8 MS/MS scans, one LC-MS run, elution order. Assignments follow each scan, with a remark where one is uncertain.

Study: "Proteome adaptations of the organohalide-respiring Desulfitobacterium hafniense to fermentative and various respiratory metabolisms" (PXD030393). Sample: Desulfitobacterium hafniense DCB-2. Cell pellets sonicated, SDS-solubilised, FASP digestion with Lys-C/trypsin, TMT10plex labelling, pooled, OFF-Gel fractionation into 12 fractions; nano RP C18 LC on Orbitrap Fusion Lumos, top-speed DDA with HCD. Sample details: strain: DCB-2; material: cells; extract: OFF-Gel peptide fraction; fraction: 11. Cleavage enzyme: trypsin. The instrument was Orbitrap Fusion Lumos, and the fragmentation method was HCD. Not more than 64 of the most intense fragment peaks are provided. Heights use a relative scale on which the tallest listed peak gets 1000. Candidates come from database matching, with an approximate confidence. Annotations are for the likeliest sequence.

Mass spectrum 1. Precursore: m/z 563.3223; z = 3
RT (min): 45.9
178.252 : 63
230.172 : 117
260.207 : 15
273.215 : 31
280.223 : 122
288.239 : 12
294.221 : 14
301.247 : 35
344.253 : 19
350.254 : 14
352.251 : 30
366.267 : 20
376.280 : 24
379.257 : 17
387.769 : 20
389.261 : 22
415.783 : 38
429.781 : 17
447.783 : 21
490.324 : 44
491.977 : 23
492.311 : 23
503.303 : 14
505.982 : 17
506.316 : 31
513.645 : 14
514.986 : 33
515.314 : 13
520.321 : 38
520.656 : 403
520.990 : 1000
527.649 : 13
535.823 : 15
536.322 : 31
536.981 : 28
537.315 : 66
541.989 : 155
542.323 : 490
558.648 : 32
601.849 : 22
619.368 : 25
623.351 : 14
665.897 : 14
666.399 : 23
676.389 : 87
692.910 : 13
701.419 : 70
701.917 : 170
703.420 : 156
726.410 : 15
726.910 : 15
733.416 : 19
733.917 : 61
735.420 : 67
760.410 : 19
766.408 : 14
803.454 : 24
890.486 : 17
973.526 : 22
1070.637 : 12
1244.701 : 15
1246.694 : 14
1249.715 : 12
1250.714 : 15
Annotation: 376.280 y_1, 490.324 y_2, 619.368 y_3, 766.408 y_4, 294.221 b_1^2, 803.454 y_5-CH4SO, 890.486 y_6-CH4SO, 541.989 precursor-CH4SO^3, 230.172 tag ion
What it could be:
- (+229.16)-K(+229.16)M(+15.99)STM(+15.99)ENK(+229.16) (65%)

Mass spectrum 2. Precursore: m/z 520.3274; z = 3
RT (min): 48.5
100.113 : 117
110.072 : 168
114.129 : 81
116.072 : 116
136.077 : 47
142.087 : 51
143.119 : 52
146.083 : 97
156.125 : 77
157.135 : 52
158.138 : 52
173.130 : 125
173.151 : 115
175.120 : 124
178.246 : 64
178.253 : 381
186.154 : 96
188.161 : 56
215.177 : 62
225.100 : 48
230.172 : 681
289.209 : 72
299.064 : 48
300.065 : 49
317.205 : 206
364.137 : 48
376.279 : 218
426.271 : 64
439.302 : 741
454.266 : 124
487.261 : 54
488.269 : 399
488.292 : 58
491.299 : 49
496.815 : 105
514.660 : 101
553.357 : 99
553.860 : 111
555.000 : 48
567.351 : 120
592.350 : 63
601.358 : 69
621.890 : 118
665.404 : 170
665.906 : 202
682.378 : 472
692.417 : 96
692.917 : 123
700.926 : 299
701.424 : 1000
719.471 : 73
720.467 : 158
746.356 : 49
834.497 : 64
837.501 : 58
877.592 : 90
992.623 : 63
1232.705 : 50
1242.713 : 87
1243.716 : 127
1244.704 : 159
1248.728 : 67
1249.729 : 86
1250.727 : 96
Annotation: 376.279 y_1, 877.592 y_4, 439.302 y_4^2, 992.623 y_5, 496.815 y_5^2, 553.357 y_6^2, 621.890 y_7^2, 317.205 b_1, 454.266 b_2, 567.351 b_3, 682.378 b_4, 592.350 b_7^2, 289.209 a_1, 426.271 a_2, 110.072 imm(H), 230.172 tag ion, 553.860 y_6^2 M+1
What it could be:
- (+229.16)-SHLDGSK(+229.16)K(+229.16) (75%)

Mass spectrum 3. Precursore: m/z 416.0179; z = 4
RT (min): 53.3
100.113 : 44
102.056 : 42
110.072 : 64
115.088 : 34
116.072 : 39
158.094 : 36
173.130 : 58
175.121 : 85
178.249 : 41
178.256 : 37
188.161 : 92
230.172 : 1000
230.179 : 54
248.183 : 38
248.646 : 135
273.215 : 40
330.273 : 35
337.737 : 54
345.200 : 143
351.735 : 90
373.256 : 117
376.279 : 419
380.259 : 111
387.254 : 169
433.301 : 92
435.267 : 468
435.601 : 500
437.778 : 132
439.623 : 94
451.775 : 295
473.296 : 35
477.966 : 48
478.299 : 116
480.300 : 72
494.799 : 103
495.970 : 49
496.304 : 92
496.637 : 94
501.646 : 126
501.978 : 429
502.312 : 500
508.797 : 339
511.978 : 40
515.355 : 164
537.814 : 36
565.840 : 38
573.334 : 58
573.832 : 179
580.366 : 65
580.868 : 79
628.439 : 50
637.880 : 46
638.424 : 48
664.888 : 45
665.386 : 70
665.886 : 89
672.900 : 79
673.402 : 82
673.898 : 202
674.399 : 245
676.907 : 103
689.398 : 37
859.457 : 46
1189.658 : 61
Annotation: 376.279 y_1, 380.259 y_4^2, 480.300 y_6^2, 439.623 y_7^3, 345.200 b_1, 351.735 b_2^2, 387.254 b_3^2, 451.775 b_4^2, 508.797 b_5^2, 515.355 y_2-NH3, 628.439 y_3-NH3, 102.056 imm(E), 230.172 tag ion
What it could be:
- (+229.16)-DK(+229.16)AENIRK(+229.16) (90%)
PTMs: a TMT 6/10/11-plex tag on the N-terminus, a TMT 6/10/11-plex tag on K2 and a TMT 6/10/11-plex tag on K8 | Monoisotopic mass: 1660.0240 Da | Cleavages seen: 6 of 7 | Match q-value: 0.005

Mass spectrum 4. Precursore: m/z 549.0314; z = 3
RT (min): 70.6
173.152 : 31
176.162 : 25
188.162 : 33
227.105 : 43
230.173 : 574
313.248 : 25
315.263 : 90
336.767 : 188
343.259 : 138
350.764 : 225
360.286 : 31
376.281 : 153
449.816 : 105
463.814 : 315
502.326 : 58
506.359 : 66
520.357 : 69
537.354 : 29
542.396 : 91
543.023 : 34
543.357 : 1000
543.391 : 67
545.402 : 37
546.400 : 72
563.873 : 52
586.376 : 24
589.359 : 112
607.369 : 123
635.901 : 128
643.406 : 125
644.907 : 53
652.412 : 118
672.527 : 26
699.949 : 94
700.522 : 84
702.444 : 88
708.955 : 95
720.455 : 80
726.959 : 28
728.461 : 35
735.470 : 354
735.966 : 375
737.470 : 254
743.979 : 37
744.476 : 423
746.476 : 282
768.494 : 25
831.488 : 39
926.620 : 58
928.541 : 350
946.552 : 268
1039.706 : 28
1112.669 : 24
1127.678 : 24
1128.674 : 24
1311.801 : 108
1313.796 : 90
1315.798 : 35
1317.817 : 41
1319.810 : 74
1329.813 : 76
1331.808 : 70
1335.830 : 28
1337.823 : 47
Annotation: none made
What it could be: not identified

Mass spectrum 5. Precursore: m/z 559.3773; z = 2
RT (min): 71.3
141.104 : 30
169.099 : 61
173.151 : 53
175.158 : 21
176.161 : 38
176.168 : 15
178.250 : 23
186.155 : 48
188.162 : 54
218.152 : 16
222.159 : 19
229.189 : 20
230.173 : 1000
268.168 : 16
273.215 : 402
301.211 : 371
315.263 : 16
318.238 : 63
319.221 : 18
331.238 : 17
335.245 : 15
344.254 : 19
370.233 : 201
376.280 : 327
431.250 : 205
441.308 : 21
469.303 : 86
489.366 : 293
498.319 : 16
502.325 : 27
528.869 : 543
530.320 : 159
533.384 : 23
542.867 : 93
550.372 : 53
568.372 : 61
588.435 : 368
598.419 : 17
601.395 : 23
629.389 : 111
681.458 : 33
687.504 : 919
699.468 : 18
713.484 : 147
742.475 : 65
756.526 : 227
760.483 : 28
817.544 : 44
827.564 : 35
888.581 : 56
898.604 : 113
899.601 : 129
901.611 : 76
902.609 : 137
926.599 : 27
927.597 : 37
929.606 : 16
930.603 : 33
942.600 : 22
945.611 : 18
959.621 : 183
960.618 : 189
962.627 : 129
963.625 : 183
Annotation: 376.280 y_1, 489.366 y_2, 588.435 y_3, 817.544 y_6, 301.211 b_1, 530.320 b_4, 629.389 b_5, 742.475 b_6, 699.468 y_5-NH3, 273.215 a_1, 502.325 a_4, 601.395 a_5, 550.372 precursor-H2O^2, 230.173 tag ion
What it could be:
- (+229.16)-ATGAVIK(+229.16) (25%)

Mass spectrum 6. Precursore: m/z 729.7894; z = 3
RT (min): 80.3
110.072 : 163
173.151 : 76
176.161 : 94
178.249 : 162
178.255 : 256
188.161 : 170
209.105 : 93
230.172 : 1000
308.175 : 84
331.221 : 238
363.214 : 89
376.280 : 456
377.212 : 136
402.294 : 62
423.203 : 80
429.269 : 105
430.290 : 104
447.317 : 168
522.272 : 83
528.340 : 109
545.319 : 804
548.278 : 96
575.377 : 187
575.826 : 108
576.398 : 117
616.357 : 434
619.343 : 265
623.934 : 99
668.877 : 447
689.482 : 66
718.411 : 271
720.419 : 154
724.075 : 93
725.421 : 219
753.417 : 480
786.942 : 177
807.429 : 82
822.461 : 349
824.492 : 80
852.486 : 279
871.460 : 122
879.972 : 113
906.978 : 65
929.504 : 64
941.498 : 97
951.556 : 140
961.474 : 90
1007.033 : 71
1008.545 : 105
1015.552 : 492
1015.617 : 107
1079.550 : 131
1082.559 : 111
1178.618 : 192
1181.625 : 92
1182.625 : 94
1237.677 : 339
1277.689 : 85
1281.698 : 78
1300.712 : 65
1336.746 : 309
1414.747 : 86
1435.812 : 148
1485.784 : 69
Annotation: 376.280 y_1, 576.398 y_3, 689.482 y_4, 623.934 y_7^2, 429.269 b_2, 528.340 b_3, 941.498 b_7, 230.172 tag ion
What it could be:
- (+229.16)-QAVSNPDK(+229.16)TVISIK(+229.16) (75%)

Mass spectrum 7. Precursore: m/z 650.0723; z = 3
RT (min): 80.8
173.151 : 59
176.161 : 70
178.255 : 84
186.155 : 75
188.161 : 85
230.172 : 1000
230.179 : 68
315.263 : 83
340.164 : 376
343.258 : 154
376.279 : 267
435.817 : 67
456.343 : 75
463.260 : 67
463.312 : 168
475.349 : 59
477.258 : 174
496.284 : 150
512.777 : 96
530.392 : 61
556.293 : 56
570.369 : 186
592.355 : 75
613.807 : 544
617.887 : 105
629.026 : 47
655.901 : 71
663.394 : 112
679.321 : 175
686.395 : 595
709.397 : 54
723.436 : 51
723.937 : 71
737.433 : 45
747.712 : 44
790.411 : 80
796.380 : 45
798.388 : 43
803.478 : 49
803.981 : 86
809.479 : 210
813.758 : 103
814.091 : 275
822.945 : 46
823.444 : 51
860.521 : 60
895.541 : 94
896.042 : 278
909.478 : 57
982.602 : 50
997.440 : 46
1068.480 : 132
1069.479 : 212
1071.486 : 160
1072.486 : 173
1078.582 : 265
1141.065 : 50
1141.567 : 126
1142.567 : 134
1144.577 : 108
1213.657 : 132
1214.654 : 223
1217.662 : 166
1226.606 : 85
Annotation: 376.279 y_1, 475.349 y_2, 809.479 y_5, 1078.582 y_8, 803.478 y_11^2, 343.258 b_1, 456.343 b_2, 435.817 b_4^2, 570.369 b_7^2, 655.901 b_9^2, 737.433 b_10^2, 315.263 a_1, 230.172 tag ion, 803.981 y_11^2 M+1
What it could be:
- (+229.16)-LLGK(+229.16)PGDGNYVK(+229.16) (90%)
PTMs: a TMT 6/10/11-plex tag on the N-terminus, a TMT 6/10/11-plex tag on K4 and a TMT 6/10/11-plex tag on K12 | Monoisotopic mass: 1947.1762 Da | Cleavages seen: 7 of 11 | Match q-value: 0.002

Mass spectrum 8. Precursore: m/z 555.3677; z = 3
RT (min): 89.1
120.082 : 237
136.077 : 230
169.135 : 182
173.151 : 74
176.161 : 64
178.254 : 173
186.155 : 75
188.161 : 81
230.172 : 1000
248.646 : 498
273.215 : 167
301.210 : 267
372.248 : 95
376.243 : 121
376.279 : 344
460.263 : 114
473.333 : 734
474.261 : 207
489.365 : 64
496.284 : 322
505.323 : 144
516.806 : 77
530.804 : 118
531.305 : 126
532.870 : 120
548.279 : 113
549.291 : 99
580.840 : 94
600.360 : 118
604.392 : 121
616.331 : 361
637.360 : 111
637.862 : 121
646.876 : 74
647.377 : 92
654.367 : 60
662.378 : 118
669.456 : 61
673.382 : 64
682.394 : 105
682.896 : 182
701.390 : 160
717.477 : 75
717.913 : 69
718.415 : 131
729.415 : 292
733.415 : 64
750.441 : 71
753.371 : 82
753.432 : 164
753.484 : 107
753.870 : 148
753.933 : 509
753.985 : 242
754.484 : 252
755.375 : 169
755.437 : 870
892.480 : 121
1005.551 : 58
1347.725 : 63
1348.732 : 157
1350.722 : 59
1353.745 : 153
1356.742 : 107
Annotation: none made
What it could be: unidentified